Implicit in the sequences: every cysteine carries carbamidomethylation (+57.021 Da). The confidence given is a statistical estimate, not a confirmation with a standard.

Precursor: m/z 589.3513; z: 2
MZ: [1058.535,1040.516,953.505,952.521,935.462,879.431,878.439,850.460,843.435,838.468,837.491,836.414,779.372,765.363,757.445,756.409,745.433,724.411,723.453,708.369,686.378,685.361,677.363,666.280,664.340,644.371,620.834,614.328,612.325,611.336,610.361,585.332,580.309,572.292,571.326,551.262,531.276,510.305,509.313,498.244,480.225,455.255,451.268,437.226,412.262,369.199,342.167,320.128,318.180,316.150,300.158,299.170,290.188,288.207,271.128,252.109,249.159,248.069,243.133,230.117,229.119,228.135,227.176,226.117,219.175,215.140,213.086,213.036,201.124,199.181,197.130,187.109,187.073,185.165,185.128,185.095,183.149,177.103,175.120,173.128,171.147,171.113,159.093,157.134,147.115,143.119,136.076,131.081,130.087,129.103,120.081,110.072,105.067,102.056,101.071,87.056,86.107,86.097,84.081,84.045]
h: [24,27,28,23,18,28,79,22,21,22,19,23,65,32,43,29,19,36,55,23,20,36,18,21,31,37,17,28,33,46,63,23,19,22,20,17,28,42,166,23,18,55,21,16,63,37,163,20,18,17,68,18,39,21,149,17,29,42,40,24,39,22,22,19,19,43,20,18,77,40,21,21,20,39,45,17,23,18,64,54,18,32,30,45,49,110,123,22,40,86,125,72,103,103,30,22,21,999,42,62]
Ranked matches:
1. (fo)-LEAIITPPPAK [fairly confident]
Chemical formula: C55H92N12O16
Intensity explained: 45%
Cleavages seen: 7 of 10
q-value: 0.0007
Taxon: Homo sapiens
What each peak is:
imm. E-H2O 84.045
imm. K-NH3 84.081
imm. L/I 86.097
imm. E 102.056
y1-H2O 129.103
y1-NH3 130.087
y1 147.115
y2-NH3 201.124
a2 243.133
b2 271.128
b3 342.167
y4 412.262
b4 455.255
y5 509.313
y10-NH3++ 510.305
y6 610.361
y7 723.453

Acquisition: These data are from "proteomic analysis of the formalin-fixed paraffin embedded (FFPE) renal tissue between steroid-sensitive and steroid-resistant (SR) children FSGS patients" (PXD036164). Species: Homo sapiens. The sample: material: kidney biopsy, formalin-fixed paraffin-embedded; clinical group: focal segmental glomerulosclerosis (children). The digestion used trypsin. Fragmentation: HCD; instrument: Q Exactive HF.